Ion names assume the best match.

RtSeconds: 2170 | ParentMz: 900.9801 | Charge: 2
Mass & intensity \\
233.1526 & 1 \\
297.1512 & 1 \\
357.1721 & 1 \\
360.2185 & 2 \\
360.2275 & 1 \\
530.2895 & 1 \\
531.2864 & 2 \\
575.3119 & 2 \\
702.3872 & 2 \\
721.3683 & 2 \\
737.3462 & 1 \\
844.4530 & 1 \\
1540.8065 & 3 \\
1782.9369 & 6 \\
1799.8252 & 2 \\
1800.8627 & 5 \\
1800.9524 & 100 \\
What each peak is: 702.3872 is y6; 721.3683 is y13^2; 1540.8065 is y14 +V; 844.4530 is y15^2 +F; 360.2275 is b3 +LFV; 575.3119 is b5 +NT; 1800.9524 is prec
First choice: LFVNTPNALEGNRVEK (90%)
Molecular formula: C79H129N23O25
Mass error: -4.1 ppm
Intensity explained: 83%
Bond coverage: 5 of 15
Measured neutral mass: 1799.946 Da
Residues whose order the peaks leave open: N4-T5, P6-E10, G11-K16

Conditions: Digest: trypsin.